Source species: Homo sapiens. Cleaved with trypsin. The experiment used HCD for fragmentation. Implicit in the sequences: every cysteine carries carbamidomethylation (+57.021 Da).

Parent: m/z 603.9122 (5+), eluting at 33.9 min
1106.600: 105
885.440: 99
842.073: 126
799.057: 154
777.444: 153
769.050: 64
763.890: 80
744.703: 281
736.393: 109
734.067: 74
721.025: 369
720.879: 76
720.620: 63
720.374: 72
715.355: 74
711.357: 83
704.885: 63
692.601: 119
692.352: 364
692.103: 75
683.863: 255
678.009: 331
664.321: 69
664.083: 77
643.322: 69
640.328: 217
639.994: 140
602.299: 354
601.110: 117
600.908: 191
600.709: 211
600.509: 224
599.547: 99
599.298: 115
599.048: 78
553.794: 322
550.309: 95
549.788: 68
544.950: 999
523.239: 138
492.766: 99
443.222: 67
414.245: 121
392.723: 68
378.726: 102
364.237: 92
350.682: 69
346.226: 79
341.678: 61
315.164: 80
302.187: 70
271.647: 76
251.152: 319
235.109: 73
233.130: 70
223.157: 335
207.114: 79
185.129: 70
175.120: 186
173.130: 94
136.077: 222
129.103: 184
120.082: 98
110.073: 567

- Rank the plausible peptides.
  {"HIIKEYAENIGDGRSPEFRENEQKR": "secure"}

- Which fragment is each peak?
  110.073 is imm. H, 120.082 is imm. F, 136.077 is imm. Y, 175.120 is y1, 207.114 is int YA-CO, 223.157 is a2, 235.109 is int YA, 251.152 is b2, 302.187 is b5-H2O++, 346.226 is b3-H2O, 364.237 is b3, 392.723 is b6++, 414.245 is y3-NH3, 492.766 is b8++, 544.950 is y13+++, 549.788 is b9++, 553.794 is y8++, 600.509 is precursor-NH3^5, 600.709 is precursor-NH3^5 M+1, 600.908 is precursor-NH3^5 M+2, 601.110 is precursor-NH3^5 M+3, 602.299 is y15+++, 639.994 is y16+++, 640.328 is y16+++ M+1, 678.009 is y17+++, 692.352 is b12++, 721.025 is y18+++, 744.703 is y19+++, 799.057 is y20+++, 842.073 is y21+++

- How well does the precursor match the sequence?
  The theoretical m/z is 603.9064, which gives an error of +9.5 ppm.